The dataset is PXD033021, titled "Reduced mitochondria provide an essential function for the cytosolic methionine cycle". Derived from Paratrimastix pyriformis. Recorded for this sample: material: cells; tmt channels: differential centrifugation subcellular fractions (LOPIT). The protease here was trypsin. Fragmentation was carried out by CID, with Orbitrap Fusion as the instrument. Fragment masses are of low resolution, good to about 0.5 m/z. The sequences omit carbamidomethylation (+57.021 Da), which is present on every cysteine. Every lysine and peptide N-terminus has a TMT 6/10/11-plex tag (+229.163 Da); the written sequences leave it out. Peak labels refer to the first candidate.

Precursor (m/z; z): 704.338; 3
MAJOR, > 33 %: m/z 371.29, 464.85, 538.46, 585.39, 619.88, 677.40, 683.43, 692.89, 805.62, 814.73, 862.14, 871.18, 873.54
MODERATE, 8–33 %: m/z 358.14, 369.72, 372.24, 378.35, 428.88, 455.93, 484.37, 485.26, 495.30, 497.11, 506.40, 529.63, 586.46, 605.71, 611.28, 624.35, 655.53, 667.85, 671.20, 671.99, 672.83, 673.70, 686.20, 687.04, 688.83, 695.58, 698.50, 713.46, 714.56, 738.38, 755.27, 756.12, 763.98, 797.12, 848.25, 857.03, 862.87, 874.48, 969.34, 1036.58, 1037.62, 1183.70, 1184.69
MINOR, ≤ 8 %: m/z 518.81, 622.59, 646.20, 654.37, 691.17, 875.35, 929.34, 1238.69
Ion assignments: y(3) 371.29, b(6)++ 538.46, b(10)-H2O++ 805.62, b(11)++ 871.18, b(5)++ 464.85, b(10)++ 814.73, b(11)-H2O++ 862.14, b(7)++ 619.88, y(7) 873.54, y(5) 585.39, y(8) 1036.58, y(4) 484.37, b(4)++ 369.72, y(6) 713.46, b(9)++ 763.98, y(3) iso1 372.24, y(7) iso1 874.48, b(2) 495.30, b(4) 738.38, p-H2O+++ 698.50, b(3) 624.35, y(4) iso1 485.26, b(1) 358.14, y(9) 1183.70, y(6) iso1 714.56, y(8)++ 518.81, b(7) 1238.69
Suggested sequence: QHENW[+3.9949]M[+15.9949]YCQTLPVR
Confidence: 90%
Other contenders: -
Monoisotopic mass: 2109.9927 Da
Bonds covered: 11 of 13
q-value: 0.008